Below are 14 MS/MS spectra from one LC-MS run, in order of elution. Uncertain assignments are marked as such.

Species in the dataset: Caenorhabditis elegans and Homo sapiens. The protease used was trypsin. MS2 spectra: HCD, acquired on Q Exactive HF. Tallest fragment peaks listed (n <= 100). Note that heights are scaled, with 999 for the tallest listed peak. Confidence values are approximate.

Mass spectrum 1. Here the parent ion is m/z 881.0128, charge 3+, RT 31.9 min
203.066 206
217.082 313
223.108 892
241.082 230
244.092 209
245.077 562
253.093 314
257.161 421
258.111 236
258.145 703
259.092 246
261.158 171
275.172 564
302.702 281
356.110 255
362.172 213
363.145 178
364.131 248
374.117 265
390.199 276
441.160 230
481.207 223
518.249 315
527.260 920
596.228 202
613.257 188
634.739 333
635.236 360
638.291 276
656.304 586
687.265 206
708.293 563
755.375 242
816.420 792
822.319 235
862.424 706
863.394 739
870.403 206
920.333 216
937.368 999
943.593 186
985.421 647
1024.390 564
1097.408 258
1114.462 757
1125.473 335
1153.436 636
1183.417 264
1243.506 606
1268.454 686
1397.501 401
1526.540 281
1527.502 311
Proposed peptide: SYDRADNDSEDEEEDDVEHDQK selected as M+1, almost certain
Cleavages seen: 14 of 21
Assigned peaks: b8 (937.37); y4 (527.26); a2 (223.11); y9 (1114.46); y2-NH3 (258.15); b11 (1268.45); y8 (985.42); b10 (1153.44); y10 (1243.51); y5 (656.30); b9 (1024.39); y2 (275.17); b6 (708.29); int ED (245.08); y2-H2O (257.16); b12 (1397.50); b11^2+ iso1 (635.24); b11^2+ (634.74); int HD (253.09); int SE (217.08); b13 (1526.54); y3 (390.20); y5-H2O (638.29); int EDE (374.12); b20^2+ (1183.42); int EDE-H2O (356.11); int EE (259.09); y6 (755.38); int EE-H2O (241.08); int DVEH (481.21); b8-NH3 (920.33); int DQ (244.09); y7 (870.40); int DS (203.07); y10-H2O^2+ (613.26)

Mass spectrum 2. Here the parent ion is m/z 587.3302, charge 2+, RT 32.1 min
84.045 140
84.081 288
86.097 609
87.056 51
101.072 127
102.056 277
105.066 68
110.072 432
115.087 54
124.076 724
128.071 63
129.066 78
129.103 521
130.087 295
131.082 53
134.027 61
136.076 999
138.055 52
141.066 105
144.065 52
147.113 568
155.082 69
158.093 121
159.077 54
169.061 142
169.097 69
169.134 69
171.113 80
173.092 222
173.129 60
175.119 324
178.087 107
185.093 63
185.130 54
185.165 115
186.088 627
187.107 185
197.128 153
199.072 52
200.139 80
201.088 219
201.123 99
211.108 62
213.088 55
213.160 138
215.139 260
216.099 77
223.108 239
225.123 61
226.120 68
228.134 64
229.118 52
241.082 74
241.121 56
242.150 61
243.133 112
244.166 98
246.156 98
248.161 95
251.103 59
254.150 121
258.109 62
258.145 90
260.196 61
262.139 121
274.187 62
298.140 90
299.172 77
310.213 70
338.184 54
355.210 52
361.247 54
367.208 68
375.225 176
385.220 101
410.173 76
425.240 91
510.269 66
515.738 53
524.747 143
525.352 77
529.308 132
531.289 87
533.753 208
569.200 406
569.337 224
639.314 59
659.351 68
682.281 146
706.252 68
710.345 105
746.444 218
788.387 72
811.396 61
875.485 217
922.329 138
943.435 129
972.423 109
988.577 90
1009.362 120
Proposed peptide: ANIEAQK(+58.01)TIK, more likely than not
Assigned peaks: b2 (186.09); L/I immonium (86.10); y1 (147.11); y1-H2O (129.10); y1-NH3 (130.09); K-NH3 immonium (84.08); E immonium (102.06); y6 (746.44); y7 (875.49); b2-NH3 (169.06); E-H2O immonium (84.05); Q immonium (101.07); a2 (158.09); y8 (988.58); b3 (299.17); y2 (260.20); y3 (361.25); N immonium (87.06)

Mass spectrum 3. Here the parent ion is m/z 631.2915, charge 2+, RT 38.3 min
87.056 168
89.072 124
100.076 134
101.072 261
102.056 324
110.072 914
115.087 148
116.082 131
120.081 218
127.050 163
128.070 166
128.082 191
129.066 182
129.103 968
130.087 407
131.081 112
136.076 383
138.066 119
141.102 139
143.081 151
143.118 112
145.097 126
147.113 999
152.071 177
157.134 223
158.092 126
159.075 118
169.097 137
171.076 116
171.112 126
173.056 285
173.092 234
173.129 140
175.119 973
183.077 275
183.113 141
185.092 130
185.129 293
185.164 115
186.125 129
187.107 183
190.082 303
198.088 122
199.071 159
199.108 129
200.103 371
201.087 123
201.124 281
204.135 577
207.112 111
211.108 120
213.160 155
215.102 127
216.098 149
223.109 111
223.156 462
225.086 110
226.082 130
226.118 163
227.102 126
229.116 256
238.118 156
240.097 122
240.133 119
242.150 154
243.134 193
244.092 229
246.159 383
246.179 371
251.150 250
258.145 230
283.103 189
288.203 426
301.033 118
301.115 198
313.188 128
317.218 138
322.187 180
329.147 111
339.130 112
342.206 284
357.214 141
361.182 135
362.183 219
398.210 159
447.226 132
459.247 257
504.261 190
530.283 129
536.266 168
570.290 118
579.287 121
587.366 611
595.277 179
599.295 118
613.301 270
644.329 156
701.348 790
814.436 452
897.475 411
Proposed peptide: GN(+0.98)QM(+15.99)LGNAHFR, highly likely
Cleavages seen: 9 of 10
Assigned peaks: y1 (175.12); H immonium (110.07); y6 (701.35); y7 (814.44); y8-CH4SO (897.48); b2 (173.06); Q immonium (101.07); y3 (459.25); F immonium (120.08); b3 (301.12); b3-H2O (283.10); y2 (322.19); N immonium (87.06); y5 (644.33); y4 (530.28); y1-NH3 (158.09); precursor-CH4SO^2+ (599.30)

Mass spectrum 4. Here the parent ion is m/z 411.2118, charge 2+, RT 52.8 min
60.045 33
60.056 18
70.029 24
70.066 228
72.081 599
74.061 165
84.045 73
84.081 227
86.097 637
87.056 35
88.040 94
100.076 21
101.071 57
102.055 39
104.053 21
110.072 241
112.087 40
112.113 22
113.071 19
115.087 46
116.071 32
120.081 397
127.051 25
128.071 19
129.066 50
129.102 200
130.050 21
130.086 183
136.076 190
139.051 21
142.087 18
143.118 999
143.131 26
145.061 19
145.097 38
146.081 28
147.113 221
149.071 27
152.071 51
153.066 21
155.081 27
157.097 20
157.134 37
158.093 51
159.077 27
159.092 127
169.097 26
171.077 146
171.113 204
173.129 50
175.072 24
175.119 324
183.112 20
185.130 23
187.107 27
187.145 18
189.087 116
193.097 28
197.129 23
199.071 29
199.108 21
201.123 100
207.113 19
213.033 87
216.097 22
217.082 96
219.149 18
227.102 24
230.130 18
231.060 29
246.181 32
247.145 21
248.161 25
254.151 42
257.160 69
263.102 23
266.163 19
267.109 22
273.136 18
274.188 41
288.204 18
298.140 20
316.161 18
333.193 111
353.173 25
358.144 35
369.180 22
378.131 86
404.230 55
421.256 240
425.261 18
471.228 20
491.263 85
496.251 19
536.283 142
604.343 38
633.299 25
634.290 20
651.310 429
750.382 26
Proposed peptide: TDISAWK selected as M+1, more likely than not
Assigned peaks: L/I immonium (86.10); K-NH3 immonium (84.08); y1 (147.11); y1-H2O (129.10); y1-NH3 (130.09); a1 (74.06); W immonium (159.09); a2 (189.09); y2 (333.19); b2 (217.08); D immonium (88.04); y4 (491.26); y3 (404.23); y5 (604.34); S immonium (60.05); b2-H2O (199.07)

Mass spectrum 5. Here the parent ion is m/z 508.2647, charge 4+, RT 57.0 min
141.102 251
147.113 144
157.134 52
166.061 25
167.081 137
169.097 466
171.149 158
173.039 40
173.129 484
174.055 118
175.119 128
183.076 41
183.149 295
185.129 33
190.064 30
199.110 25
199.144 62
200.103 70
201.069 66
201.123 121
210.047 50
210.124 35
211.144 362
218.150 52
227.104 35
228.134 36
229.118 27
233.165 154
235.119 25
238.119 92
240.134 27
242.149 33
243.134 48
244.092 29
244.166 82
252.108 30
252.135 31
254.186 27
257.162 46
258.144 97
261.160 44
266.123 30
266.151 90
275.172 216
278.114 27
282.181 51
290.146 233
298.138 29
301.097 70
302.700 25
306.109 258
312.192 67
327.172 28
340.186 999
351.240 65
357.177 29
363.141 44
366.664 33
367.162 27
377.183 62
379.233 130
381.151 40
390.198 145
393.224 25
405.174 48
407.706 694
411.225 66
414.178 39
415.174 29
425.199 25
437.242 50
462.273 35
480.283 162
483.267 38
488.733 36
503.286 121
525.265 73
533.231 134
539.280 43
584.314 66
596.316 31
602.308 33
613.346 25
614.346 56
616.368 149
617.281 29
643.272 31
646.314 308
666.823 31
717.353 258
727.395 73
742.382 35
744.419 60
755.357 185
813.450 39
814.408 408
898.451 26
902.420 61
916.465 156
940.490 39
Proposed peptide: VVENHYPHLNELTAHQK selected as M+1, highly likely
Cleavages seen: 10 of 16
Assigned peaks: y12-NH3^2+ (717.35); b5^2+ (290.15); y2 (275.17); a2 (171.15); y1 (147.11); y2-NH3 (258.14); y5 (584.31); b2 (199.14); y2-H2O (257.16); y8 (940.49); y4 (483.27); b8^2+ (488.73); b10^2+ (602.31); b11^2+ (666.82); b4-NH3 (425.20)

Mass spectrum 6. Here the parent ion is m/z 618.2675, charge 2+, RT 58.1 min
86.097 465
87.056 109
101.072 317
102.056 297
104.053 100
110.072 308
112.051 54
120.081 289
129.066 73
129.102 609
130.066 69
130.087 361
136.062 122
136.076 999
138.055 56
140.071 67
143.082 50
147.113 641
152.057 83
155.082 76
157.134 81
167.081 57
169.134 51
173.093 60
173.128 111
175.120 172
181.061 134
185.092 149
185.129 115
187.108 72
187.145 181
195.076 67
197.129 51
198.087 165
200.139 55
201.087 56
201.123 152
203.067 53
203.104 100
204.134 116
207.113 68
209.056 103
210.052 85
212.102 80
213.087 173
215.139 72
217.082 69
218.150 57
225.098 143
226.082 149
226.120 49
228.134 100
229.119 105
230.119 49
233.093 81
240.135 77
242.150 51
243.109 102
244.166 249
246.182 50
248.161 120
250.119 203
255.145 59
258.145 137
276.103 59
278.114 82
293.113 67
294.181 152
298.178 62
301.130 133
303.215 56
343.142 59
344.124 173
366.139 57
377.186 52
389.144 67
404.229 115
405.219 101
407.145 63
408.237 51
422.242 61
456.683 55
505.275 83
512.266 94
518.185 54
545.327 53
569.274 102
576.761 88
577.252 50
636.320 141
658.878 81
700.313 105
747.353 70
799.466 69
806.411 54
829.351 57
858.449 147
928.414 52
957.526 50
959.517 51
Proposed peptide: QNYEMM(+15.99)QFK selected as M+1, highly likely; QNYEM(+15.99)MQFK selected as M+1, less likely
Cleavages seen: 7 of 8
Assigned peaks (top candidate): Y immonium (136.08); y1 (147.11); y1-H2O (129.10); y1-NH3 (130.09); a1 (101.07); E immonium (102.06); F immonium (120.08); y2 (294.18); b2-NH3 (226.08); b2-H2O (225.10); y5-CH4SO (636.32); y3-H2O (404.23); N immonium (87.06); y5 (700.31); y4 (569.27); b2 (243.11); y3-NH3 (405.22); M immonium (104.05); y4-CH4SO (505.28); b3-NH3 (389.14); y3 (422.24); y6 (829.35); b4-NH3 (518.19)

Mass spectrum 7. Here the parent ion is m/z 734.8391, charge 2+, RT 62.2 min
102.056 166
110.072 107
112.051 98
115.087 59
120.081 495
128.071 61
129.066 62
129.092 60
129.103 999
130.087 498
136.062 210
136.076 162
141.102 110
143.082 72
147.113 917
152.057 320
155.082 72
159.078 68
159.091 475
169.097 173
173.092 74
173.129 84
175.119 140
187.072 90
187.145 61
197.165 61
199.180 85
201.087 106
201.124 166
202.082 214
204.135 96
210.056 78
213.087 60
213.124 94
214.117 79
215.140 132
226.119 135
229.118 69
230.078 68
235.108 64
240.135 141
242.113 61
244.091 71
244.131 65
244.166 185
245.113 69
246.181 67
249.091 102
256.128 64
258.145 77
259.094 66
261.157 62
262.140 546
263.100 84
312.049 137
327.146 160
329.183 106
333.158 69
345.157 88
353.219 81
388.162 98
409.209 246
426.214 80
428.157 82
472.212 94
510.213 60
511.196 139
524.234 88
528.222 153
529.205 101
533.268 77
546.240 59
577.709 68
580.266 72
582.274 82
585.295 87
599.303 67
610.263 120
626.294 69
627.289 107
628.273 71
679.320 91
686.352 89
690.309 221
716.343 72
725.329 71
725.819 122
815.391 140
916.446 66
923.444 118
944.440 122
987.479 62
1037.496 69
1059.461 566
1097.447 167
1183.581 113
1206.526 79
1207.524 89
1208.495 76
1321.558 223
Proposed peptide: KIEPMEDSFEDK selected as M+1, about even
Assigned peaks: y1-H2O (129.10); y1 (147.11); y2 (262.14); y1-NH3 (130.09); F immonium (120.08); b11 (1321.56); y9 (1097.45); E immonium (102.06); precursor-NH3^2+ (725.82); b10 iso1 (1207.52); b3-H2O (353.22); b10 (1206.53); precursor-H2O^2+ (725.33); y2-NH3 (245.11); y2-H2O (244.13)

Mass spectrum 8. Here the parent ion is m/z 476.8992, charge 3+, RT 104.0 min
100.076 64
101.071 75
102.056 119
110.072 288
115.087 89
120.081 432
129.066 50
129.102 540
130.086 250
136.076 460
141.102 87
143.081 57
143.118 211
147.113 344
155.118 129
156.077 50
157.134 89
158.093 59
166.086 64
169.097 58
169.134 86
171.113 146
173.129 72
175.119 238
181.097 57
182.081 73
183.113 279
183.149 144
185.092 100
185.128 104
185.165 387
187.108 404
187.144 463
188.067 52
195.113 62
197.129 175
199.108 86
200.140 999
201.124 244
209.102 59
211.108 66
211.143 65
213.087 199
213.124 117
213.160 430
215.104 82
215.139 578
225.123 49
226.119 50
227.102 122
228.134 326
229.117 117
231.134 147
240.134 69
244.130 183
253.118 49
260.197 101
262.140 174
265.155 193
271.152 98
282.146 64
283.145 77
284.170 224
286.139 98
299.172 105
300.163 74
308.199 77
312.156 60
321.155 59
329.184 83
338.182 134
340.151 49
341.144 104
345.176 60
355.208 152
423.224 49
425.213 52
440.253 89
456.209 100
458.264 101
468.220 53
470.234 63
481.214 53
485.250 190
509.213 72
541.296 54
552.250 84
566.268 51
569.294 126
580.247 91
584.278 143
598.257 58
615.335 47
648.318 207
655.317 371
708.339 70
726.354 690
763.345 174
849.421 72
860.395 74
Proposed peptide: GDK(+58.01)PIPDYFYR, more likely than not
Assigned peaks: Y immonium (136.08); F immonium (120.08); y1 (175.12); y4 (648.32); y3 (485.25); y5 (763.35); y2 (338.18); b5 (569.29); b3-H2O (341.14); b4 (456.21); y6 (860.40); y1-NH3 (158.09); y2-NH3 (321.16); a5 (541.30); y3-NH3 (468.22)

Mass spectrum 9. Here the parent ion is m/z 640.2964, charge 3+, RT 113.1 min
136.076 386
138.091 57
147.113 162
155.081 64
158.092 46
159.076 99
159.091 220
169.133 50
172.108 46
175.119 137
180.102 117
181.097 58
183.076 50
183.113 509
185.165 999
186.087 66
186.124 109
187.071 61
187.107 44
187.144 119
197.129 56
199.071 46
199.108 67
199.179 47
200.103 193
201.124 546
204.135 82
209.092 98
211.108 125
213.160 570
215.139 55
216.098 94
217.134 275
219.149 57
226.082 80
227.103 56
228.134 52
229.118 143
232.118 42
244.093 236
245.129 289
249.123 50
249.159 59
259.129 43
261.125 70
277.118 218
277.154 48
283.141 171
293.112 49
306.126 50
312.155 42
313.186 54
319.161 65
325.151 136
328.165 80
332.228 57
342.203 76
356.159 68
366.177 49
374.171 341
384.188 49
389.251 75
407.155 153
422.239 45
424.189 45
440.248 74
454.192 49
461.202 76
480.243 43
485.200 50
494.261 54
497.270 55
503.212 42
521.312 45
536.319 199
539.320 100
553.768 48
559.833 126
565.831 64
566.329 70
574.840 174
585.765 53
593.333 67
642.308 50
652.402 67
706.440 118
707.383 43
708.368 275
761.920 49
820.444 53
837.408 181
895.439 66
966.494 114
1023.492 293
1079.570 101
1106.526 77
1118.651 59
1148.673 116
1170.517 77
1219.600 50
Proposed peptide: EVNEYLM(+15.99)WEGDFGGKK selected as M+1, almost certain
Cleavages seen: 10 of 15
Assigned peaks: a2 (201.12); Y immonium (136.08); y9 (1023.49); y7 (708.37); W immonium (159.09); y5 (536.32); y8 (837.41); y1 (147.11); int NEY (407.16); b2 (229.12); b3-H2O (325.15); b2-H2O (211.11); y10-CH4SO (1106.53); y10 (1170.52); y4 (389.25); y3 (332.23); y10^2+ (585.77); y11^2+ (642.31); b4-H2O (454.19); y10-CH4SO^2+ (553.77); int YLM(+15.99) (424.19)

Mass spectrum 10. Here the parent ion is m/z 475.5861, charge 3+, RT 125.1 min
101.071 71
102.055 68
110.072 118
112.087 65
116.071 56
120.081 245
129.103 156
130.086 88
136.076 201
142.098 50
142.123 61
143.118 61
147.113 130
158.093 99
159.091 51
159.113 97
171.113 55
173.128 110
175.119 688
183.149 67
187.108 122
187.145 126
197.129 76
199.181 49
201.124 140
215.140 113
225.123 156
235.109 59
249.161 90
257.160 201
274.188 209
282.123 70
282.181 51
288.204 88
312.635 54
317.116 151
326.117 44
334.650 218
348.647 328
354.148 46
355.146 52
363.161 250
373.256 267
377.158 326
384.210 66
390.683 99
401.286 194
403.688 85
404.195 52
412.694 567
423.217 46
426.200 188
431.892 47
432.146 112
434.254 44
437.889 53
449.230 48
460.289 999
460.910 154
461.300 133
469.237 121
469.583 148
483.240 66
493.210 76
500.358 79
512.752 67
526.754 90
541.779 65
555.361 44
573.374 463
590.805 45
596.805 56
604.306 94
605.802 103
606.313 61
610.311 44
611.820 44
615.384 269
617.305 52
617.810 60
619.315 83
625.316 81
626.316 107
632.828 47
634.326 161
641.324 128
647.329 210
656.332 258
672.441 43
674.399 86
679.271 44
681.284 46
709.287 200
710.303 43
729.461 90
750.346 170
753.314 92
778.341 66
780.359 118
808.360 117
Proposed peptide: ITQSVEGVLSVVR with a calcium ion in place of two protons (+37.947 Da) (unlocalised), highly likely
Assigned peaks: y4 (460.29); y1 (175.12); y5 (573.37); y3 (373.26); y12^2+ (656.33); y12-H2O^2+ (647.33); y2 (274.19); y2-NH3 (257.16); precursor-H2O^3+ (469.58); a2 (187.15); b2 (215.14); y1-NH3 (158.09); b7 (753.31); y7 (729.46); b2-H2O (197.13); Q immonium (101.07); R-NH3 immonium (112.09); y10^2+ (541.78); y11-H2O^2+ (596.81); y12^3+ (437.89); y5-H2O (555.36); y6 (672.44)

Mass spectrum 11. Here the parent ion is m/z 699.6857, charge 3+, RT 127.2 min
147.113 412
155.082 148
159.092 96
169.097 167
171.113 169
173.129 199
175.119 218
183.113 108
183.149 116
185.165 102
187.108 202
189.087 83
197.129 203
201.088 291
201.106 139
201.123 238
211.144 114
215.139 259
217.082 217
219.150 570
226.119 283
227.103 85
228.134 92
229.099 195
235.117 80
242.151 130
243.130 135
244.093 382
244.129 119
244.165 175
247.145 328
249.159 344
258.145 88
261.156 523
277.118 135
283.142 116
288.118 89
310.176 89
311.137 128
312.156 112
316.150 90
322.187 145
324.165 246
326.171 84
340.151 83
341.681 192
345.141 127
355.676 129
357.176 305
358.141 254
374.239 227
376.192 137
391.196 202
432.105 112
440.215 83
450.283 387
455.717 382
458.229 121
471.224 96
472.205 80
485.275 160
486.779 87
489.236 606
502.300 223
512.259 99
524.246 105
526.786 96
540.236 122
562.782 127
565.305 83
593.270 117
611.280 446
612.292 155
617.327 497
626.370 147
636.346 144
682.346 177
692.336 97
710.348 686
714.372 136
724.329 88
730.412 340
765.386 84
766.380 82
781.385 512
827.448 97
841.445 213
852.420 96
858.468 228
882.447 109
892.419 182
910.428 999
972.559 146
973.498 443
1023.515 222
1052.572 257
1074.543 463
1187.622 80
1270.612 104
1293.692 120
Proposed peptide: K(+58.01)HTDAVAELTDQLDQLNK, more likely than not
Assigned peaks: b8 (910.43); b6 (710.35); y2 (261.16); b7 (781.39); y5 (617.33); y9 (1074.54); b5 (611.28); y8 (973.50); y1 (147.11); int DQ (244.09); b8^2+ (455.72); y6 (730.41); int DQL (357.18); int AE (201.09); int LT (215.14); b2 (324.17); y7 (858.47); y3 (374.24); y4 (502.30); b9 (1023.52); int TD (217.08); y7-NH3 (841.45); int LT-H2O (197.13); b7^2+ (391.20); b8-H2O (892.42); int AV (171.11); y4-NH3 (485.28); int QL (242.15); b6^2+ (355.68); int TDQ (345.14); b10^2+ (562.78); b4 (540.24); y2-NH3 (244.13); b5-H2O (593.27); b9^2+ (512.26); b6-H2O (692.34); int LN (228.13); int TDA (288.12); int TD-CO (189.09); int DQLD (472.21); y10 (1187.62)

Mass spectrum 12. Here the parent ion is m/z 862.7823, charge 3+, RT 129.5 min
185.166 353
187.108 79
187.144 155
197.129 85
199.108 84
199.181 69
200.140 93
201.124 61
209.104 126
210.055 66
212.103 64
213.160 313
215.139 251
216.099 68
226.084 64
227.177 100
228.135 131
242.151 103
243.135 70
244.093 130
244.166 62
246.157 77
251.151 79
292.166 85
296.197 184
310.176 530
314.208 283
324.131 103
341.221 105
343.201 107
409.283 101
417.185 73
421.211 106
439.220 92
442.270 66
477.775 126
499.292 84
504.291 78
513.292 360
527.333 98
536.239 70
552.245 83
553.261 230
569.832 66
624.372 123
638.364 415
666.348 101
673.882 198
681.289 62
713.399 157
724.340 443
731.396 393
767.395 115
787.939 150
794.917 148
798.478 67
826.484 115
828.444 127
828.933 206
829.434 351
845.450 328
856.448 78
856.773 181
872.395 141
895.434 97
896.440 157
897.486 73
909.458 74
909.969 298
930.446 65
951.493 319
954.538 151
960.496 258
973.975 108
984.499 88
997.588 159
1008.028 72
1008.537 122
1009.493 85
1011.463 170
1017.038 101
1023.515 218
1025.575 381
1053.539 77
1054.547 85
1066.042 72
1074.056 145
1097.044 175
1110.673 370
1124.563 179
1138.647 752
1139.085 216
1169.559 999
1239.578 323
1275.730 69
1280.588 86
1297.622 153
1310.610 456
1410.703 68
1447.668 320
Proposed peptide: RKLEGEIQAIHADLDETLNEYK selected as M+1, almost certain
Cleavages seen: 16 of 21
Assigned peaks: y2 (310.18); y11 (1310.61); y12^2+ (724.34); b11^2+ (638.36); b13^2+ (731.40); b9 (1025.58); b9^2+ (513.29); b15^2+ (845.45); y10 (1239.58); y12 (1447.67); b17-H2O^2+ (951.49); b16^2+ (909.97); b17^2+ (960.50); int TL (215.14); y4 (553.26); b12^2+ (673.88); precursor-NH3^3+ (856.77); y8 (1011.46); b6 (713.40); y7 (896.44); int TL-CO (187.14); b8 (954.54); b14^2+ (787.94); b19^2+ (1074.06); int LN (228.14); int NE (244.09); int HA (209.10); b8^2+ (477.78); b18-H2O^2+ iso1 (1008.54); y6 (767.40); b7 (826.48); y3-H2O (421.21); int HAD (324.13); int IQ (242.15); b18^2+ (1017.04); y5 (666.35); b4 (527.33); int LN-CO (200.14); y3 (439.22); int TL-H2O (197.13); y2-H2O (292.17); int IH (251.15); b9-H2O^2+ (504.29); precursor-H2O^3+ (856.45); b18-H2O^2+ (1008.03); y4-NH3 (536.24); int LE (243.14); b11 (1275.73); int NE-CO (216.10); b10^2+ (569.83); int NE-H2O (226.08)

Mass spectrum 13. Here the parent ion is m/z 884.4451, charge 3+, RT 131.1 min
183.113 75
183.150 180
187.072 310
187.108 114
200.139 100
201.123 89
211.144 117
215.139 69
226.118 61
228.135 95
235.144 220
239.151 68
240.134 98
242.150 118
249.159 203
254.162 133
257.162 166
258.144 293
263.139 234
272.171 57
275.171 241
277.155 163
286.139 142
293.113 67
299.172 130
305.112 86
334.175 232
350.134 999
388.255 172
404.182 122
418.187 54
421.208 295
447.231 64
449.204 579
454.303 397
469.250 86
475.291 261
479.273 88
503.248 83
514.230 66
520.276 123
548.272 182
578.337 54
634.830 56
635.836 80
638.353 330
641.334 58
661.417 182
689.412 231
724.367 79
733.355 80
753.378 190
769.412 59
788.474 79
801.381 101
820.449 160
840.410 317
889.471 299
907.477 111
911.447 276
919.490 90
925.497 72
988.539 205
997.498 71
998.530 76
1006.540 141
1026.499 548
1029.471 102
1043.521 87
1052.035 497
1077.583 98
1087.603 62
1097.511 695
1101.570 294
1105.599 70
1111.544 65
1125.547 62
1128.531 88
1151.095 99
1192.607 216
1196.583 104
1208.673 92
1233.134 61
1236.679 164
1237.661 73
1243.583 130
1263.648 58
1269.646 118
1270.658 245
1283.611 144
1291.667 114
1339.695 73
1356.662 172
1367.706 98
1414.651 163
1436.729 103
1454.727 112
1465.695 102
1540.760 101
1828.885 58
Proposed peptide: NRNEPIC(+57.02)IQVDSLDAGVEADPPIK selected as M+1, more likely than not
Assigned peaks: y4 (454.30); b23-H2O^2+ (1243.58); y9-H2O (907.48); b6 (724.37); y9 (925.50); b8 (997.50); b4 (514.23); y11 (1111.54); b9 (1125.55); y7 (769.41)

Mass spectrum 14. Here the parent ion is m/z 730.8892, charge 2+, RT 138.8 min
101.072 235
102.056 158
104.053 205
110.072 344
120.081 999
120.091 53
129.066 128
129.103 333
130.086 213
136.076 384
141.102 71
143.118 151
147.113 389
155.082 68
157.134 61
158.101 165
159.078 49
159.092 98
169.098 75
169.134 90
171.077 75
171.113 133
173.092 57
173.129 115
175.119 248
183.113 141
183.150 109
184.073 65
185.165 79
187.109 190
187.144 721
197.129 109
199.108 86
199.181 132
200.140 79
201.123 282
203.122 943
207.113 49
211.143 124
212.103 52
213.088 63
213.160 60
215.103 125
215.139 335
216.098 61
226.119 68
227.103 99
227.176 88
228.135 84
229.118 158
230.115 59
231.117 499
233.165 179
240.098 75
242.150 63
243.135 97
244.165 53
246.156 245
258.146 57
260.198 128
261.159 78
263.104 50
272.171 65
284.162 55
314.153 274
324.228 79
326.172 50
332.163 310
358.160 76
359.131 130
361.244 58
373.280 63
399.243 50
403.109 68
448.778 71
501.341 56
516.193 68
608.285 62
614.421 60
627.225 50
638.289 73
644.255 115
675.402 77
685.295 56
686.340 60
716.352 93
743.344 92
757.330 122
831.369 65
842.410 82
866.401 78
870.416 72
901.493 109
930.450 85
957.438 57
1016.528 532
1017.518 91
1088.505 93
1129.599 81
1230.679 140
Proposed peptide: MVTIN(+0.98)GDDLQLLK, almost certain
Cleavages seen: 9 of 12
Assigned peaks: a2 (203.12); y9 (1016.53); b2 (231.12); y1 (147.11); y1-H2O (129.10); b3 (332.16); b3-H2O (314.15); Q immonium (101.07); y1-NH3 (130.09); M immonium (104.05); y11 (1230.68); y2 (260.20); y8 (901.49); b10 (1088.51); y10 (1129.60); int N(+0.98)GDD (403.11); y3 (373.28); y5 (614.42); y4 (501.34)